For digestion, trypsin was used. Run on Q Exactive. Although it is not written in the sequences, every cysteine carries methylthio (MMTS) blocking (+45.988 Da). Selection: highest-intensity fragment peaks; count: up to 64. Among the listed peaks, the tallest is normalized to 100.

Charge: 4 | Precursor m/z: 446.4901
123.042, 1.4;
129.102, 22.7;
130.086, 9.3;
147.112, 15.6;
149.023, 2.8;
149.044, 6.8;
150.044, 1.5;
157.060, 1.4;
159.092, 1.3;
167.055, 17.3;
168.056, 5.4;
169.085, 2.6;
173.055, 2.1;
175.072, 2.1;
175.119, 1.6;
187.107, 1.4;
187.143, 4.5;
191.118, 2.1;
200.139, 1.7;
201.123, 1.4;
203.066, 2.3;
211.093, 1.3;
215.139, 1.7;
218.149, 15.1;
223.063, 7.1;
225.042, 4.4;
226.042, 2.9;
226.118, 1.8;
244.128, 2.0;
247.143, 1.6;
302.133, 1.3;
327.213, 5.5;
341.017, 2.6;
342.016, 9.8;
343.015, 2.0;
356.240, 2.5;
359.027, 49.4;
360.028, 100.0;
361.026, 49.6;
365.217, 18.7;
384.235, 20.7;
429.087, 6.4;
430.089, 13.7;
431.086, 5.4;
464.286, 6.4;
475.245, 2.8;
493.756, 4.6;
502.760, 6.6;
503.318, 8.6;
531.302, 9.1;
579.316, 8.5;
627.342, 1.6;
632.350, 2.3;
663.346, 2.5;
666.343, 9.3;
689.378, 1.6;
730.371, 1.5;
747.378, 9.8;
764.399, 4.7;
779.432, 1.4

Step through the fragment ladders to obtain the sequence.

The uncharged mass of the precursor at m/z 446.4901 (4+) is 1781.931 Da.

y series, C-terminal end first, starting from the mass of water plus a proton (19.018):
y1 147.112: +128.094 = K
y2 218.149: +71.037 = A
y3 365.217: +147.068 = F
y4 464.286: +99.069 = V
y5 579.316: +115.030 = D
y6 666.343: +87.027 = S
y7 779.432: +113.089 = L/I
Last y -> MH+ (whole peptide): 1003.51 = a gap, left open

b-ion series, N-terminus onward, starting at 1.007 (a proton):
b? 327.213: +326.206 = a gap, left open
b? 384.235: +57.022 = G
b? 531.302: +147.067 = F
b? 632.350: +101.048 = T
b? 747.378: +115.028 = D

Between the cleavages of b 747.378 and y 779.432, by the precursor mass: 257.14 = a gap that fits A + W, or E + K, or R + T (order open)

What the steps support is (326.206 Da)GFTD(257.14 Da)LSDVFAK; they leave the rest open. L stands for leucine or isoleucine, which have the same mass.

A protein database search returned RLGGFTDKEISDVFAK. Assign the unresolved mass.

Gap 326.206 -> RLG (326.207)
Gap 257.14 -> KE (257.138)
Its calculated mass is 1781.931 Da, and the precursor gives 1781.931.

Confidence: 99%
Explained peaks:
147.11  y1 +K
218.15  y2 +A
365.22  y3 +F
464.29  y4 +V
579.32  y5 +D
666.34  y6 +S
779.43  y7 +I
327.21  b3 +RLG
384.24  b4 +G
531.30  b5 +F
632.35  b6 +T
747.38  b7 +D
502.76  b9(2+) +KE
129.10  y1-H2O
130.09  y1-NH3
200.14  y2-H2O
201.12  y2-NH3
493.76  b9-H2O(2+)
356.24  a4
302.13  internal-SDV